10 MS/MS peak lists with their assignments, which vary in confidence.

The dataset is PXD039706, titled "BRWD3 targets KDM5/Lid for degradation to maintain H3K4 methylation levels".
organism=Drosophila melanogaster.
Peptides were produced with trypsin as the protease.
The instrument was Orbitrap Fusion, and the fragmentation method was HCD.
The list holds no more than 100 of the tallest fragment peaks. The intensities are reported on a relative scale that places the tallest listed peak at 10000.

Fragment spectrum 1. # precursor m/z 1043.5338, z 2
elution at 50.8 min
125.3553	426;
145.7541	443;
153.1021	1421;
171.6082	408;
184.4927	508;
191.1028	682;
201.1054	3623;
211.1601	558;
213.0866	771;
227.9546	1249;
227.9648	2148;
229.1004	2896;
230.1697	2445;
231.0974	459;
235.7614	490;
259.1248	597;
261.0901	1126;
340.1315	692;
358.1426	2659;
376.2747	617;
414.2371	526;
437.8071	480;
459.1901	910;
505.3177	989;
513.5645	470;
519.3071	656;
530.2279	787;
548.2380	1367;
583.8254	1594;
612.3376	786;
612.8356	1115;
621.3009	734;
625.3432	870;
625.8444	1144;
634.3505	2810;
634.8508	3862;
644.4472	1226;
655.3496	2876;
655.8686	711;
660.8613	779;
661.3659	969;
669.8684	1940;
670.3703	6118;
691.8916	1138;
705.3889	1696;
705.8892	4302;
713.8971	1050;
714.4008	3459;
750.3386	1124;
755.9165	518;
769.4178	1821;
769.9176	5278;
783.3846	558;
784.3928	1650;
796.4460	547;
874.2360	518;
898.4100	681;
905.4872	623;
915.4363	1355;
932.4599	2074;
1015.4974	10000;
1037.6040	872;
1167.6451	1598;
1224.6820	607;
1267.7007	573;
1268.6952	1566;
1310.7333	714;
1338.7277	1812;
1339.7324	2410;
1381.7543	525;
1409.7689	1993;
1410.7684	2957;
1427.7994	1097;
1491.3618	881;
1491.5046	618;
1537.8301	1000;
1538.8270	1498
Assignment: [TMT6plex]-GK[TMT6plex]YTEETAAQPMETA selected as M+1
Posterior probability: 0.99
Formula: C84[13C]8H147N19[15N]2O31S; Matched intensity: 46%; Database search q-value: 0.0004; Species: Drosophila melanogaster
Matched peaks: y2 191.1028, y5 548.2380, b2 644.4472, b5 1037.6040, b7 1267.7007, b7++ 634.3505, b8 1338.7277, b8++ 669.8684, b9 1409.7689, b9++ 705.3889, b10 1537.8301, b10++ 769.4178, y5-H2O 530.2279, b7-H2O++ 625.3432, b7-NH3++ 625.8444, b8-H2O++ 660.8613, a8 1310.7333, tag ion 230.1697, b7++ iso1 634.8508, b8-H2O++ iso1 661.3659, b8++ iso1 670.3703, b9++ iso1 705.8892, b10++ iso1 769.9176, b7 iso1 1268.6952, b8 iso1 1339.7324, b9 iso1 1410.7684, b10 iso1 1538.8270

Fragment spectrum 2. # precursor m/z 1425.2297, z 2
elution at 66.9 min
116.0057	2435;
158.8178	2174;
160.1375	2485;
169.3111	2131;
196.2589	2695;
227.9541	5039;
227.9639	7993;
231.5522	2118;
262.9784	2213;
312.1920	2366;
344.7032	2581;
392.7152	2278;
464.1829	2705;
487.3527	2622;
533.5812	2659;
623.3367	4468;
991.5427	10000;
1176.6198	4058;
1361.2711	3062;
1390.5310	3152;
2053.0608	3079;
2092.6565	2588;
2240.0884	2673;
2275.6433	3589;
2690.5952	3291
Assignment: [TMT6plex]-SEDEEK[TMT6plex]QQTPVQ[Deamidated]DLQGDSK[TMT6plex]
Posterior probability: 0.15
Could also be: [TMT6plex]-SEDEEK[TMT6plex]QQ[Deamidated]TPVQDLQGDSK[TMT6plex] (confidence 0.15); [TMT6plex]-SEDEEK[TMT6plex]Q[Deamidated]QTPVQDLQGDSK[TMT6plex] (confidence 0.10); [TMT6plex]-SEDEEK[TMT6plex]QQTPVQDLQ[Deamidated]GDSK[TMT6plex] (confidence 0.05)
Matched peaks for the first candidate: y7 991.5427, b6 1176.6198

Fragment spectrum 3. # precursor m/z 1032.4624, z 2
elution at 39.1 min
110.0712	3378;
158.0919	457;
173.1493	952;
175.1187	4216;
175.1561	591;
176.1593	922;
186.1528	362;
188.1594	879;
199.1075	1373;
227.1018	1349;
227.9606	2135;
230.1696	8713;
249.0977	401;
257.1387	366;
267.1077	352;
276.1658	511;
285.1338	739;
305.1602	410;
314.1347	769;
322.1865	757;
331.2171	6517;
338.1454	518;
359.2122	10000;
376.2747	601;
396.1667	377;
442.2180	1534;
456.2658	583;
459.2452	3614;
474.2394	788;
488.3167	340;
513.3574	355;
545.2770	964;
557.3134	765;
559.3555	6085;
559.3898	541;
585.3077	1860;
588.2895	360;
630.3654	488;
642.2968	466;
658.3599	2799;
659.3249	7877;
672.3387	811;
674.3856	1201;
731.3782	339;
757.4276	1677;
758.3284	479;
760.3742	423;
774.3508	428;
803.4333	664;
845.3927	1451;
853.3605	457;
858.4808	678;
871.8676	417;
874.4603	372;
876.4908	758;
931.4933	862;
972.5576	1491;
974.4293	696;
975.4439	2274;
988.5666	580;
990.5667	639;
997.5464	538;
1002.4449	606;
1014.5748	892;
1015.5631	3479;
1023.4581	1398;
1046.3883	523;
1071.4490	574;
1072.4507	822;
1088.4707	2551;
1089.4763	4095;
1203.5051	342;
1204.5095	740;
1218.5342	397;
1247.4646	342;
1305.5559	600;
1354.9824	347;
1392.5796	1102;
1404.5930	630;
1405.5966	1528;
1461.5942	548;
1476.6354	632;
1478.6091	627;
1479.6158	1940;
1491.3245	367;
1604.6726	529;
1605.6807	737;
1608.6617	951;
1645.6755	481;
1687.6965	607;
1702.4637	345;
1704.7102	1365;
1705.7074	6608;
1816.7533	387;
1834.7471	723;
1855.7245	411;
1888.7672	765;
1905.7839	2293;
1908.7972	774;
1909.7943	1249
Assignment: [TMT6plex]-EPESSTDNEADAEHFR selected as M+1
Posterior probability: 0.99
Formula: C82[13C]4H128N23[15N]O35; Matched intensity: 63%; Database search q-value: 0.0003; Species: Drosophila melanogaster
Matched peaks: y1 175.1187, y2 322.1865, y3 459.2452, y4 588.2895, y5 659.3249, y6 774.3508, y7 845.3927, y8 974.4293, y9 1088.4707, y10 1203.5051, y13 1478.6091, y15 1704.7102, b1 359.2122, b2 456.2658, b3 585.3077, b4 672.3387, b7 975.4439, b9 1218.5342, b11 1404.5930, b13 1604.6726, y1-NH3 158.0919, y2-NH3 305.1602, y3-NH3 442.2180, y5-NH3 642.2968, y9-NH3 1071.4490, y13-NH3 1461.5942, a1 331.2171, a3 557.3134, int PE-CO 199.1075, int PE 227.1018, int EH-H2O 249.0977, int HF-CO 257.1387, int EH 267.1077, int HF 285.1338, int PES 314.1347, int AEH 338.1454, imm(H) 110.0712, tag ion 230.1696, y9-NH3 iso1 1072.4507, y9 iso1 1089.4763, y10 iso1 1204.5095, b11 iso1 1405.5966, y13 iso1 1479.6158, b13 iso1 1605.6807, y15 iso1 1705.7074

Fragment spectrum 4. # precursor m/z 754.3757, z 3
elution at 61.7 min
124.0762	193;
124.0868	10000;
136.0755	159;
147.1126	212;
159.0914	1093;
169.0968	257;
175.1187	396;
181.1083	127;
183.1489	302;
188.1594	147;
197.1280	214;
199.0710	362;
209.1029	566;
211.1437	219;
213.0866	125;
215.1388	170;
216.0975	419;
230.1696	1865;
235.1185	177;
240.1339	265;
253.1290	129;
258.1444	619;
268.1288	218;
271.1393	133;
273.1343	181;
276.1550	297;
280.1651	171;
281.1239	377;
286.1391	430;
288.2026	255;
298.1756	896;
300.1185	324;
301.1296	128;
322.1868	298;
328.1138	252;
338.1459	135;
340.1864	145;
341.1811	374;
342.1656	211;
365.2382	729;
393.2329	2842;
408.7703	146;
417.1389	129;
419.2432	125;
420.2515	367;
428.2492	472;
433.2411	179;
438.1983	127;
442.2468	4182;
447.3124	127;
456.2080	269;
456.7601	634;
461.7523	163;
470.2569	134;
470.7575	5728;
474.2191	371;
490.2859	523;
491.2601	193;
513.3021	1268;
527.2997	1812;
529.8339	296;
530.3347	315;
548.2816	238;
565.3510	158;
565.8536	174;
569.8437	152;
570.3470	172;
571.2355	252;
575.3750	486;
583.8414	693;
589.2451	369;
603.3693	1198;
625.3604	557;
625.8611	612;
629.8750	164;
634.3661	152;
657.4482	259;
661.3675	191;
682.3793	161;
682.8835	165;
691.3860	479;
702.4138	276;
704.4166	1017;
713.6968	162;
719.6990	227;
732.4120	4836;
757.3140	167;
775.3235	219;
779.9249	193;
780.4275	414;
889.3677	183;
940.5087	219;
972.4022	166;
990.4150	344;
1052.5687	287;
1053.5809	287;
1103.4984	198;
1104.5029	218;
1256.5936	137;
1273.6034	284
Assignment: no reliable match

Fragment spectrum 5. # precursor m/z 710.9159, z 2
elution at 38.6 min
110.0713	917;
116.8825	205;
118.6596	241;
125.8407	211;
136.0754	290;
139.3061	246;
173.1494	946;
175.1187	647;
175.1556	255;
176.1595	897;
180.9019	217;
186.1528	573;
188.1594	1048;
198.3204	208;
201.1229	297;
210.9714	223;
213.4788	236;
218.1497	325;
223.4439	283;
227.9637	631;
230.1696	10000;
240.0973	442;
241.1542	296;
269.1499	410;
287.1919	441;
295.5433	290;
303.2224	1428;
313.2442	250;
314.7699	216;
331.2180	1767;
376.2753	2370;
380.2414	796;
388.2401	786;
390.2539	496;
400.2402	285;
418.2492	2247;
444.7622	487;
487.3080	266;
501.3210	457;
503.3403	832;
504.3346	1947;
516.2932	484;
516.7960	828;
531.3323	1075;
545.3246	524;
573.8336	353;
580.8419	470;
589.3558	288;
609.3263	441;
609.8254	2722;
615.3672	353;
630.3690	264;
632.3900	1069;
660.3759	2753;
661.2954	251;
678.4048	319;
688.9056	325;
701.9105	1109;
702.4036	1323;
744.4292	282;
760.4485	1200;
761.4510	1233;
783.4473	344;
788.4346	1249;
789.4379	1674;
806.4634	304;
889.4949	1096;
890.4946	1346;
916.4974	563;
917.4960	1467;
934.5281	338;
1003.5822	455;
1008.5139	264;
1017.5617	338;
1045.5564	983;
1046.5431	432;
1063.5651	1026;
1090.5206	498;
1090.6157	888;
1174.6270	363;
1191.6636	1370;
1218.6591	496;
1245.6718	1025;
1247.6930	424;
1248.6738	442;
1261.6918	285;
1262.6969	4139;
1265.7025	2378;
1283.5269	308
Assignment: [TMT6plex]-TSIEQQQK[TMT6plex] selected as M+1
Posterior probability: 0.99
Formula: C55[13C]8H108N14[15N]2O20; Matched intensity: 47%; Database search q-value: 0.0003; Species: Drosophila melanogaster
Matched peaks: y1 376.2753, y2 504.3346, y3 632.3900, y4 760.4485, y5 889.4949, b1 331.2180, b2 418.2492, b3 531.3323, b4 660.3759, b5 788.4346, b6 916.4974, y2-NH3 487.3080, y3-NH3 615.3672, b2-H2O 400.2402, a1 303.2224, a2 390.2539, a3 503.3403, tag ion 230.1696, y4 iso1 761.4510, b5 iso1 789.4379, y5 iso1 890.4946, b6 iso1 917.4960

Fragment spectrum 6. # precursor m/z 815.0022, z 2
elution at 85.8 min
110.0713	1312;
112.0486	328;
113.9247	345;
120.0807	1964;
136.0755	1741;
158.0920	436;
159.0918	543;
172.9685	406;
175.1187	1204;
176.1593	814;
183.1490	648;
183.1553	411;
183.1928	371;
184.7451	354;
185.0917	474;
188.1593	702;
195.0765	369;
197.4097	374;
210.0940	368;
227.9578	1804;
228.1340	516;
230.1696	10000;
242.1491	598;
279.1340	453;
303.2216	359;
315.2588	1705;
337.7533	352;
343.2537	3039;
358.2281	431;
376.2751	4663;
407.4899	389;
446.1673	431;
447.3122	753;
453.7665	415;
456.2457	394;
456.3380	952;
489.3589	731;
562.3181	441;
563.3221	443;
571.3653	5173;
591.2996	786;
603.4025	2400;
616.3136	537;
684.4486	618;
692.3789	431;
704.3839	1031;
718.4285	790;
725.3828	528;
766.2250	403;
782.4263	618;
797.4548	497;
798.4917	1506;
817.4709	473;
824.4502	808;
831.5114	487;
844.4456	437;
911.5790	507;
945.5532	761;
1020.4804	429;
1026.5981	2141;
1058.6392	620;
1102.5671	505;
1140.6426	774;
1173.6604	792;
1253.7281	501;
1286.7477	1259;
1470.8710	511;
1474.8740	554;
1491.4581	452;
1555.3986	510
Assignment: [TMT6plex]-LIDLNLN[Deamidated]NIK[TMT6plex]
Posterior probability: 0.99
Formula: C68[13C]8H131N15[15N]2O21; Matched intensity: 58%; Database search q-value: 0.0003
Matched peaks: y1 376.2751, y2 489.3589, y3 603.4025, y4 718.4285, y5 831.5114, y6 945.5532, y7 1058.6392, y8 1173.6604, y9 1286.7477, b1 343.2537, b2 456.3380, b3 571.3653, b4 684.4486, b5 798.4917, b6 911.5790, b7 1026.5981, b8 1140.6426, b9 1253.7281, a1 315.2588, int LN 228.1340, int IDLN 456.2457, tag ion 230.1696

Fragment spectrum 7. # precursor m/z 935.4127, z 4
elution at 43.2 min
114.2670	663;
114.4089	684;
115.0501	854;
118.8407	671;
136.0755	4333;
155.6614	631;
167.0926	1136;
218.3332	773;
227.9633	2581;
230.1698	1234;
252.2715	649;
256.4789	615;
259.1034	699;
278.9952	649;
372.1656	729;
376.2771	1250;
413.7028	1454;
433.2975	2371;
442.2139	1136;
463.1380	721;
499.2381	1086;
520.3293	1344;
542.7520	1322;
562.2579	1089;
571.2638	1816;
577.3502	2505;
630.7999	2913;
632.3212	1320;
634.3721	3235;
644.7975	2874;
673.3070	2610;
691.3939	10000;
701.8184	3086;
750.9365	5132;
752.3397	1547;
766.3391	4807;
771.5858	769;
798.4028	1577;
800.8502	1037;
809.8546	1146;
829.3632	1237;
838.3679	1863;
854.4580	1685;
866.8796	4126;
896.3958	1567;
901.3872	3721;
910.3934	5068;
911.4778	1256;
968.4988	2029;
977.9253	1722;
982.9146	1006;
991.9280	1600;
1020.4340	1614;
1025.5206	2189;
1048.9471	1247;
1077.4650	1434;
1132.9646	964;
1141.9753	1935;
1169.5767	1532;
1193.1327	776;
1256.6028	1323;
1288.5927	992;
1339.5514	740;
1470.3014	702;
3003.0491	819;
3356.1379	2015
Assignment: [TMT6plex]-GGSGGSH[Carbamidomethyl]GGGSGFGGESGGSYGGGEEASGSGGGYGGGSGK[TMT6plex]
Posterior probability: 0.70
Matched peaks: y1 376.2771, y2 433.2975, y3 520.3293, y4 577.3502, y5 634.3721, y6 691.3939, y7 854.4580, y8 911.4778, y9 968.4988, y10 1025.5206, y12 1169.5767, y13 1256.6028, b6 632.3212, b7++ 413.7028, b8++ 442.2139, b10++ 499.2381, b11++ 542.7520, b12++ 571.2638, b13 1288.5927, b13++ 644.7975, b14++ 673.3070, b15++ 701.8184, b16++ 766.3391, b17++ 809.8546, b18++ 838.3679, b19++ 866.8796, b20++ 910.3934, b21++ 991.9280, b22++ 1020.4340, b23++ 1048.9471, b24++ 1077.4650, b25++ 1141.9753, b12-H2O++ 562.2579, b17-H2O++ 800.8502, b18-H2O++ 829.3632, b20-H2O++ 901.3872, b21-H2O++ 982.9146, b25-H2O++ 1132.9646, int GG 115.0501, int GSGG 259.1034, imm(Y) 136.0755, tag ion 230.1698

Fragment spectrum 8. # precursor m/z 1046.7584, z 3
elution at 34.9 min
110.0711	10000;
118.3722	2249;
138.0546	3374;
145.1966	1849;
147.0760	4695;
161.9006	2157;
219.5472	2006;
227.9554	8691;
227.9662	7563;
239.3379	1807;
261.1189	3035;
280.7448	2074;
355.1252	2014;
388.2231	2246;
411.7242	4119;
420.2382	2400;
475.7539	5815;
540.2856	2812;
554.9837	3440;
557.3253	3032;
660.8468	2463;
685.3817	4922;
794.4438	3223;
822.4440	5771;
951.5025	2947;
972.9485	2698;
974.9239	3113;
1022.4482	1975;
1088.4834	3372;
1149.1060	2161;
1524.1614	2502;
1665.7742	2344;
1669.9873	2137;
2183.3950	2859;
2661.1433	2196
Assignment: [TMT6plex]-AQQQHQQLEEQHDDDDGDGDDDENQ
Posterior probability: 0.90
Formula: C119[13C]4H181N38[15N]O58; Matched intensity: 41%; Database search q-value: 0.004
Matched peaks: y1 147.0760, y2 261.1189, b3 557.3253, b4 685.3817, b5 822.4440, b5++ 411.7242, b6++ 475.7539, b9++ 660.8468, b14++ 972.9485, a5 794.4438, imm(H) 110.0711

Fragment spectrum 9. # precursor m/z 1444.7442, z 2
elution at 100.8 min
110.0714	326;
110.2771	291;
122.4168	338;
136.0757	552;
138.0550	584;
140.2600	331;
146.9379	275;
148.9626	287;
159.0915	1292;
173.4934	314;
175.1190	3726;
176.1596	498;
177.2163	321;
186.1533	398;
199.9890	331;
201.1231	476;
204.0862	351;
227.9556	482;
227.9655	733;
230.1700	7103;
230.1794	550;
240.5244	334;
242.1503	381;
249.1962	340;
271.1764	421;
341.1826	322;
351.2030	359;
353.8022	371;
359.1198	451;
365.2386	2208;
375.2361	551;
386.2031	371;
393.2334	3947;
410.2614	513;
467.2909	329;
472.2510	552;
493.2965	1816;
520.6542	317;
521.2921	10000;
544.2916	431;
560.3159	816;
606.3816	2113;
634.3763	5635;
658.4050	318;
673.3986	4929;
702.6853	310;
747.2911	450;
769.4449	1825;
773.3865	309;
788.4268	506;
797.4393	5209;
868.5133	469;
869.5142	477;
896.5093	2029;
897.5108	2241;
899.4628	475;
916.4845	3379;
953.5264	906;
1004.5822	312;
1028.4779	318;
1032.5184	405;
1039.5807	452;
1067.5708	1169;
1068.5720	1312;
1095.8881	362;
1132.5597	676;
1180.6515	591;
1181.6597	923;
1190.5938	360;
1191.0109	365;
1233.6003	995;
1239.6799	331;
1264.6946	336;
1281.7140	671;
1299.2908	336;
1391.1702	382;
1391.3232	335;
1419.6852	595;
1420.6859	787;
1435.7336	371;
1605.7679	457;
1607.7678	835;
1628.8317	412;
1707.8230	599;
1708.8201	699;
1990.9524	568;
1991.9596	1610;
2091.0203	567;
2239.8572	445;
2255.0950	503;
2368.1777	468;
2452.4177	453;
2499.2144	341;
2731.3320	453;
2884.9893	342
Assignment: [TMT6plex]-YQLYVGNLTWWTTDQDIANSLR selected as M+2
Posterior probability: 0.98
Formula: C129[13C]4H197N32[15N]O39; Matched intensity: 78%; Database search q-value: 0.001; Species: Drosophila melanogaster
Matched peaks: y1 175.1190, y3 375.2361, y5 560.3159, y6 673.3986, y7 788.4268, y8 916.4845, y10 1132.5597, y11 1233.6003, y12 1419.6852, y13 1605.7679, y17 1990.9524, b1 393.2334, b2 521.2921, b3 634.3763, b4 797.4393, b5 896.5093, b6 953.5264, b7 1067.5708, b8 1180.6515, b9 1281.7140, y2-NH3 271.1764, y4-NH3 472.2510, y8-NH3 899.4628, a1 365.2386, a2 493.2965, a3 606.3816, a4 769.4449, a5 868.5133, a7 1039.5807, int SL 201.1231, int QL 242.1503, int DQD 359.1198, int GNLT 386.2031, imm(Y) 136.0757, imm(W) 159.0915, tag ion 230.1700, a5 iso1 869.5142, b5 iso1 897.5108, b7 iso1 1068.5720, b8 iso1 1181.6597, y12 iso1 1420.6859, y17 iso1 1991.9596

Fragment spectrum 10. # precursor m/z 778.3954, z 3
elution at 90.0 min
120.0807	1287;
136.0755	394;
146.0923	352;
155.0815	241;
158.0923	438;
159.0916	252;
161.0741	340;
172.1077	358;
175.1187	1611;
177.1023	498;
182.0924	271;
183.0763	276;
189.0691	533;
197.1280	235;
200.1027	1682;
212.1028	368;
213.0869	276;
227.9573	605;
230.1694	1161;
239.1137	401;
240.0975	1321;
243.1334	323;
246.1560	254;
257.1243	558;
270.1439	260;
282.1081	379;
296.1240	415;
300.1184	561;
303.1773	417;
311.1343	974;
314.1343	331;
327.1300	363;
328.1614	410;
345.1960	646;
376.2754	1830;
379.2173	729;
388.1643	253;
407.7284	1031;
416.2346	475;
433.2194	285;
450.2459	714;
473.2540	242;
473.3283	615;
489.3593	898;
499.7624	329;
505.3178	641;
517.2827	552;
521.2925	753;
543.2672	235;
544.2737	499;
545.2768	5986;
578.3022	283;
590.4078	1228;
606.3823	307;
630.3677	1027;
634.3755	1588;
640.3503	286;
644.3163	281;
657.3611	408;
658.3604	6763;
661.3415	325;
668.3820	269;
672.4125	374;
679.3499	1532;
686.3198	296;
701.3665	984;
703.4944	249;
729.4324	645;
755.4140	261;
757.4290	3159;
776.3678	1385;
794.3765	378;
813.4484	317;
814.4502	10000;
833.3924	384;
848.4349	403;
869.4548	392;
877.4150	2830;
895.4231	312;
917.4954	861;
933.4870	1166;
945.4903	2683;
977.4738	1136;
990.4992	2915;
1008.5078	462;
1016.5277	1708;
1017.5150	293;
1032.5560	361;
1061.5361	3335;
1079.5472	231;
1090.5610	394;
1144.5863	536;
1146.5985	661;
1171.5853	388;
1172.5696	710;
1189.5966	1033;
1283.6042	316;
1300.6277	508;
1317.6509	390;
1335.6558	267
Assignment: none found